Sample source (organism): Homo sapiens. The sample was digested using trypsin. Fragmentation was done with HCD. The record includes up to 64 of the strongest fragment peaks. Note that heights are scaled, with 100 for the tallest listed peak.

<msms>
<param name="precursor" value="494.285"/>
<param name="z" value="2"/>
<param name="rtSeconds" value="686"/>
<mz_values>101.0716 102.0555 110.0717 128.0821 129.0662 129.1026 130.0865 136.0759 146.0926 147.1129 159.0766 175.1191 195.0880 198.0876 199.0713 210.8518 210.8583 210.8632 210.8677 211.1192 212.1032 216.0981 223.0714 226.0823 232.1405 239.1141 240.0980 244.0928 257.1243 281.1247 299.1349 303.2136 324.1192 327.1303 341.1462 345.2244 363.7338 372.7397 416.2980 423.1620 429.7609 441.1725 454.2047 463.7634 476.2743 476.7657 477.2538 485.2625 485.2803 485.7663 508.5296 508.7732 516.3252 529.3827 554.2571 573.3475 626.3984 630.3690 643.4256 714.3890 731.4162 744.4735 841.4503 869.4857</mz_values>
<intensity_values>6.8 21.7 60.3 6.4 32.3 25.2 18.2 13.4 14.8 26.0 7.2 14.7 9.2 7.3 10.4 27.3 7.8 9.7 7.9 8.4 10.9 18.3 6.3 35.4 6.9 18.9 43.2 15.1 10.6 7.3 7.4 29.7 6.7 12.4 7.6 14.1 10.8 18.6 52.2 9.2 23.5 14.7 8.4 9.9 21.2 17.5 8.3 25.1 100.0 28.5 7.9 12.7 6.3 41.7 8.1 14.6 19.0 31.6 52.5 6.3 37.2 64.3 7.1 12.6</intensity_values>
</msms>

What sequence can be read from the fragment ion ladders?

The 2+ precursor at m/z 494.285 corresponds to a neutral mass of 986.555 Da.

y ladder, read from the C-terminal end, beginning with water plus a proton (19.018):
y1 147.1129: +128.0951 = K
y2 303.2136: +156.1007 = R
y3 416.2980: +113.0844 = L/I
y4 529.3827: +113.0847 = L/I
y5 643.4256: +114.0429 = N
y6 744.4735: +101.0479 = T
What remains between the final y ion and the whole peptide (MH+)? 243.09 = a gap (could be D + Q, or E + N, or G + W, in either order)

b series, reading in from the N-terminus, initial value a proton (1.007):
b2 244.0928: +243.0855 = a gap (could be D + Q, or E + N, or G + W, in either order)
b(n) 841.4503: +597.3575 = a gap of unknown composition
Mass difference, last b ion to MH+ minus H2O: 128.10 = K

So far the sequence reads [243.0855]TNLLRK, with masses in place of the unread parts. Leu and Ile weigh the same, so both are written L.

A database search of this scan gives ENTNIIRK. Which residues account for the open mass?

Gap 243.0855 -> EN (243.086)
Its calculated mass is 986.551 Da, and the precursor gives 986.555.

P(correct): 99%
Peak annotations: 102.06 is a1 | 129.10 is y1-18 | 130.09 is y1-17 | 147.11 is y1 | 216.10 is a2 | 226.08 is b2-18 | 244.09 is b2 | 303.21 is y2 | 327.13 is b3-18 | 363.73 is y6-18^2+ | 372.74 is y6^2+ | 416.30 is y3 | 429.76 is y7^2+ | 441.17 is b4-18 | 485.28 is parent-18^2+ | 485.77 is parent-17^2+ | 529.38 is y4 | 554.26 is b5-18 | 626.40 is y5-17 | 643.43 is y5 | 744.47 is y6 | 841.45 is b7